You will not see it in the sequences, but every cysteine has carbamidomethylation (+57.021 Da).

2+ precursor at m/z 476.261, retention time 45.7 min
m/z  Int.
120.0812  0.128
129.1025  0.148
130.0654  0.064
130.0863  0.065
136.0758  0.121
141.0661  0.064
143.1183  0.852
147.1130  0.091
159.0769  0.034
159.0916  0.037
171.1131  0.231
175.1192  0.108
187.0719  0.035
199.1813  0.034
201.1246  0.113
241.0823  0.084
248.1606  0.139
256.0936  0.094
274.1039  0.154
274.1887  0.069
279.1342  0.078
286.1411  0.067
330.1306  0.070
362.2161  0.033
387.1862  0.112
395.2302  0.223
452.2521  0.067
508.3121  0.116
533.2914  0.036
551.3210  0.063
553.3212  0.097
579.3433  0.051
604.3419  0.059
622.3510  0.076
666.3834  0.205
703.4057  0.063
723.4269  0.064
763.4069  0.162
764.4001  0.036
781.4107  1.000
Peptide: AVDSALFTK (confidence 99%)
Formula: C43H70N10O14; Intensity explained: 73%; Bond coverage: 6 of 8; Observed mass: 950.507 Da; Stretches of unproven order: A1-V2, S4-A5
Assignments:
m/z 120.0812: immonium F
m/z 129.1025: y(1)-H2O
m/z 130.0863: y(1)-NH3
m/z 141.0661: int. SA-H2O
m/z 143.1183: a(2)
m/z 147.1130: y(1)
m/z 159.0769: int. SA
m/z 171.1131: b(2)
m/z 248.1606: y(2)
m/z 256.0936: int. DSA-H2O
m/z 274.1039: int. DSA
m/z 286.1411: b(3)
m/z 387.1862: int. DSAL
m/z 395.2302: y(3)
m/z 508.3121: y(4)
m/z 666.3834: y(6)
m/z 763.4069: y(7)-H2O
m/z 781.4107: y(7)

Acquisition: The digest was prepared with trypsin. Instrument: Q Exactive, HCD.